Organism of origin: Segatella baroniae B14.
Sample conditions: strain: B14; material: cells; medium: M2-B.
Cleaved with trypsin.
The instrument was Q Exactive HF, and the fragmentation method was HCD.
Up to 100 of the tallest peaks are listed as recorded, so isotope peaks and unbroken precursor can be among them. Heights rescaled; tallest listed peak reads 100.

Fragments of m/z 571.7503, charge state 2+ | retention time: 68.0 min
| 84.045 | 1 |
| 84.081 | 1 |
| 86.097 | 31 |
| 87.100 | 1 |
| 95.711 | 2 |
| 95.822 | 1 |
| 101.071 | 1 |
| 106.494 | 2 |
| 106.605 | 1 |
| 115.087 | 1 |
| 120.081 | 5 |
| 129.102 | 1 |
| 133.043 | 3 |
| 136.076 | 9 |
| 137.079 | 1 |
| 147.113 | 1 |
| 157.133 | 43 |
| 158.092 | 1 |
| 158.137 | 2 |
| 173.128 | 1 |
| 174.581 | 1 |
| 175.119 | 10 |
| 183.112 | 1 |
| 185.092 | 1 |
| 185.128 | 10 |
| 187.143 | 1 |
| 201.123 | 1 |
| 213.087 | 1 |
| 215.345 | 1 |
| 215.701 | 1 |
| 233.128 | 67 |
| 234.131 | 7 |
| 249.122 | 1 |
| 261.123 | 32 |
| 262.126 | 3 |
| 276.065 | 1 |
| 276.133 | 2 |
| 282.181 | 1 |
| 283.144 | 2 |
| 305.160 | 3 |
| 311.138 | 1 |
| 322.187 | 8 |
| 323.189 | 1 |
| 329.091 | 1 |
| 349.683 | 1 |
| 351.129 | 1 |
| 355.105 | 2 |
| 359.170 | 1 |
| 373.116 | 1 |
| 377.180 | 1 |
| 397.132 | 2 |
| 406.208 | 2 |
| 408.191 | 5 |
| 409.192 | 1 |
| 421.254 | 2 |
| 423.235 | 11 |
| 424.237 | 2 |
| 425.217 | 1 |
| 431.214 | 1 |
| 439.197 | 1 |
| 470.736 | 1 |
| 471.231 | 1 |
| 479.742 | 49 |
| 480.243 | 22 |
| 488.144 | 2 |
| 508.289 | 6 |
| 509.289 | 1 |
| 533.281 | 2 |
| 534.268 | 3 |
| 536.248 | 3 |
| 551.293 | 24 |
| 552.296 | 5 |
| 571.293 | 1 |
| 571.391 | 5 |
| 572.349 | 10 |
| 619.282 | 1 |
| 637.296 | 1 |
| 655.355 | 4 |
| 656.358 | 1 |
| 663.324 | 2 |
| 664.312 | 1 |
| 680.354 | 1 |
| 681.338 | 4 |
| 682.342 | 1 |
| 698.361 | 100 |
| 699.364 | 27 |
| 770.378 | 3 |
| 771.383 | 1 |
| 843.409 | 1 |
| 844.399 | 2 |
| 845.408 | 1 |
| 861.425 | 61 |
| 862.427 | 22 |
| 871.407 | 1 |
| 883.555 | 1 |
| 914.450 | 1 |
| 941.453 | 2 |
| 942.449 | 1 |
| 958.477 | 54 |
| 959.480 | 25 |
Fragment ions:
175.119	y1
322.187	y2
421.254	y3
508.289	y4
655.355	y5
770.378	y6
213.087	b2
373.116	b3
488.144	b4
158.092	y1-NH3
305.160	y2-NH3
377.180	y6-NH3(2+)
355.105	b3-H2O
84.045	a1
185.092	a2
101.071	Imm-Q
120.081	Imm-F
133.043	Imm-C(cam)
323.189	y2 isotope
509.289	y4 isotope
656.358	y5 isotope
771.383	y6 isotope
Best match: [-17.0265]-QTC[+57.0215]DFSVFR (prob. 90%)
Modified residues: cyclisation to pyroglutamate on the N-terminus and carbamidomethylation on C3
Theoretical neutral mass: 1141.4862 Da
Error: -0.2 ppm
Cleavages seen: 7 of 8
Protein: Dipeptidyl-peptidase (PBR_0035, D8DXK2)
Location: 222-230
Protein's organism: Segatella baroniae
Measured neutral mass: 1141.486 Da